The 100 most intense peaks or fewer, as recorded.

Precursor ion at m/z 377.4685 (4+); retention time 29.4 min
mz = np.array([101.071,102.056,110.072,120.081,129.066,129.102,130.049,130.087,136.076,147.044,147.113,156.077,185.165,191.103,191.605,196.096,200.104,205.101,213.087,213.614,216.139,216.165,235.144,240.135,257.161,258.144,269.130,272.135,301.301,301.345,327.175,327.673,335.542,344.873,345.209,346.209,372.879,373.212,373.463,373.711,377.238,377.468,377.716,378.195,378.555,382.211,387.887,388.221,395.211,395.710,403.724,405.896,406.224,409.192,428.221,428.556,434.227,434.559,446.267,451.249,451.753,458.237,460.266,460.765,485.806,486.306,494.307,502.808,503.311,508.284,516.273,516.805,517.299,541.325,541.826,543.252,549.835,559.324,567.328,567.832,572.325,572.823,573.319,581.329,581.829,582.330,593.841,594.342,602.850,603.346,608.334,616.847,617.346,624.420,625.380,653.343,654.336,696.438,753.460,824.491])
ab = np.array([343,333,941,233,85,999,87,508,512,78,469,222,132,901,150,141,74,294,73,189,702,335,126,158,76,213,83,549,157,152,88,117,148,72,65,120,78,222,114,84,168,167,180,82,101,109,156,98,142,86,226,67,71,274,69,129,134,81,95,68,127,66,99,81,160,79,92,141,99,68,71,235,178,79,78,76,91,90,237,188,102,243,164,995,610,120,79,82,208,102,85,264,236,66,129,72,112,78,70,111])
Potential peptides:
* RDHQLRLLEAQK, probability 99%
Modifications: none
Molecular formula: C64H111N23O19
Calculated mass: 1505.8427 Da
Cleavages seen: 9 of 11
Fragment ions: 147.11 is y1 | 346.21 is y3 | 485.81 is y8++ | 549.84 is y9++ | 272.14 is b2 | 409.19 is b3 | 205.10 is b3++ | 269.13 is b4++ | 403.72 is b6++ | 460.27 is b7++ | 516.81 is b8++ | 344.87 is b8+++ | 581.33 is b9++ | 387.89 is b9+++ | 616.85 is b10++ | 129.10 is y1-H2O | 130.09 is y1-NH3 | 257.16 is y2-H2O | 258.14 is y2-NH3 | 541.33 is y9-NH3++ | 196.10 is b3-H2O++ | 395.21 is b6-NH3++ | 451.75 is b7-NH3++ | 572.33 is b9-H2O++ | 608.33 is b10-NH3++ | 373.21 is parent-NH3++++ | 377.47 is parent++++ | 200.10 is internal-AQ | 101.07 is Q immonium | 102.06 is E immonium | 110.07 is H immonium | 345.21 is b8+++ isotope | 373.46 is parent-NH3++++ isotope | 373.71 is parent-NH3++++ 2nd isotope | 377.72 is parent++++ isotope | 388.22 is b9+++ isotope | 395.71 is b6-NH3++ isotope | 460.77 is b7++ isotope | 486.31 is y8++ isotope | 541.83 is y9-NH3++ isotope | 581.83 is b9++ isotope | 582.33 is b9++ 2nd isotope | 617.35 is b10++ isotope

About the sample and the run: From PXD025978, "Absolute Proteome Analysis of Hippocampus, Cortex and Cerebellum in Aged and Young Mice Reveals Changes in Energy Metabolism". Sampled organism(s): Mus musculus. Recorded for this sample: strain: C57BL/10J; extract: SDS lysate, MED FASP LysC and trypsin digest. Digestion of the proteins employed trypsin. MS/MS on Q Exactive HF, fragmentation by HCD.